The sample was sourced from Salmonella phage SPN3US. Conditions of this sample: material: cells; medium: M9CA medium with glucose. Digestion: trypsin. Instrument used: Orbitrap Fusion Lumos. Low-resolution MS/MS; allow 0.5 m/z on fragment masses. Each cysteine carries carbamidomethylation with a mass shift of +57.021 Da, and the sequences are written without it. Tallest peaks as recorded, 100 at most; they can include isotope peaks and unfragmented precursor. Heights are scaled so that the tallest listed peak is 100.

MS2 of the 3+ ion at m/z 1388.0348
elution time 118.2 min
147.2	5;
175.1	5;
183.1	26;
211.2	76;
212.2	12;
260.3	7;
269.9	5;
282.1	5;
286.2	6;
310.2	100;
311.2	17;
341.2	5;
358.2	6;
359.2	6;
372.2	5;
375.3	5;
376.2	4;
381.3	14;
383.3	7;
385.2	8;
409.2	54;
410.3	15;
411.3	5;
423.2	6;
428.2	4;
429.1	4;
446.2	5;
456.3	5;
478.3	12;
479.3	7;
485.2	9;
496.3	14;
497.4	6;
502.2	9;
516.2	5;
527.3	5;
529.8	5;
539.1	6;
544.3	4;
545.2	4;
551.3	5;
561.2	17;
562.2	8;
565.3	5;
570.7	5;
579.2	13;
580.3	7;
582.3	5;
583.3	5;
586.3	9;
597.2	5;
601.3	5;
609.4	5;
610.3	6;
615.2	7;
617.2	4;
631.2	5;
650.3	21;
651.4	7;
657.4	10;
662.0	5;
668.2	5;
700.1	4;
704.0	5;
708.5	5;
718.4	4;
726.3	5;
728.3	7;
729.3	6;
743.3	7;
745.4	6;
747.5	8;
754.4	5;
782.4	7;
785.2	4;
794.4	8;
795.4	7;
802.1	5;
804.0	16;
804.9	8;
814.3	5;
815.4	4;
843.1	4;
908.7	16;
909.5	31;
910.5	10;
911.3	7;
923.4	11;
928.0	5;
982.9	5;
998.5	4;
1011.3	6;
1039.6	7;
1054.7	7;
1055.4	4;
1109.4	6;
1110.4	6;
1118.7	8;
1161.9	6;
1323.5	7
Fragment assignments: [(147.2, "y1 +K"), (260.3, "y2 +L"), (423.2, "y3 +Y"), (586.3, "y4 +Y"), (657.4, "y5 +A"), (794.4, "y6 +H"), (923.4, "y7 +E"), (1323.5, "y10 +DVW"), (747.5, "y12 2+ +GL"), (804.0, "y13 2+ +L"), (909.5, "y15 2+ +PI"), (1118.7, "y20 2+"), (211.2, "b2 +(+26)-LA"), (310.2, "b3 +V"), (409.2, "b4 +V"), (496.3, "b5 +S"), (782.4, "b8 +TAN"), (478.3, "b5-H2O"), (650.3, "b7-H2O"), (183.1, "a2"), (381.3, "a4"), (410.3, "b4 isotope"), (497.4, "b5 isotope"), (651.4, "b7-H2O isotope")]
Leading candidate: (+26)-LAVVSTANQDSPLM(ox)GEAISGASGFPILGLDVWEHAYYLK
Match probability: 90%
PTMs: an acetaldehyde adduct on the N-terminus and oxidation on M14
Precursor error: +1.4 ppm
Bond coverage: 17 of 38
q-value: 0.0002
Residues whose order the peaks leave open: L1-A2, T6-N8, Q9-S19, G20-F24, P25-I26, G28-L29, D30-W32